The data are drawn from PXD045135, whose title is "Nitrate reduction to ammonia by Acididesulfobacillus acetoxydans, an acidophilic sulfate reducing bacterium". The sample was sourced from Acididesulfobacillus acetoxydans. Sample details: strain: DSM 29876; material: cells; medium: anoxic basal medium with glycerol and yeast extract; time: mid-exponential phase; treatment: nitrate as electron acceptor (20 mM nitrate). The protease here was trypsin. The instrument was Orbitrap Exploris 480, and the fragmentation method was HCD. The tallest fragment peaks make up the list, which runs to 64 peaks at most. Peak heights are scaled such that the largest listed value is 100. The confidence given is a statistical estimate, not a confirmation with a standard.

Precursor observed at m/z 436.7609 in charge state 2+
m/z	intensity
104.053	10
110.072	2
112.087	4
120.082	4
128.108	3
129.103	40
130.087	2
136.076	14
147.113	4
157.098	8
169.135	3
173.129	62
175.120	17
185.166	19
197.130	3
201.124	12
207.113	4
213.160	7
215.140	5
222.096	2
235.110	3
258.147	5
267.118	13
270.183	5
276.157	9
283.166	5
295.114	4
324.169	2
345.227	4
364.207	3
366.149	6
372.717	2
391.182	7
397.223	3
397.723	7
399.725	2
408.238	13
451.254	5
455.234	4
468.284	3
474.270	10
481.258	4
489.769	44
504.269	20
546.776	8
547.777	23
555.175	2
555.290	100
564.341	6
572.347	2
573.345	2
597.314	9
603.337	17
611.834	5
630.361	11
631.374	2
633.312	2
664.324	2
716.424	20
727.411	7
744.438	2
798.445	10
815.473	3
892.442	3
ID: GVLVLDEK 0.99
Elemental formula: C39H69N9O13
Precursor mass error: +6.6 ppm
Intensity explained: 21%
Backbone bonds with an ion: 6 of 7
Protein match: Isoleucine--tRNA ligase (ileS, A0A8S0W560)
Protein positions: 381-388
Precursor neutral mass: 871.507 Da
Stretches of unproven order: G1-V2
Peak identities:
| m/z | ion |
|---|---|
| 147.113 | y1 |
| 276.157 | y2 |
| 391.182 | y3 |
| 504.269 | y4 |
| 603.337 | y5 |
| 716.424 | y6 |
| 157.098 | b2 |
| 270.183 | b3 |
| 130.087 | y1-NH3 |
| 258.147 | y2-H2O |
| 129.103 | a2 |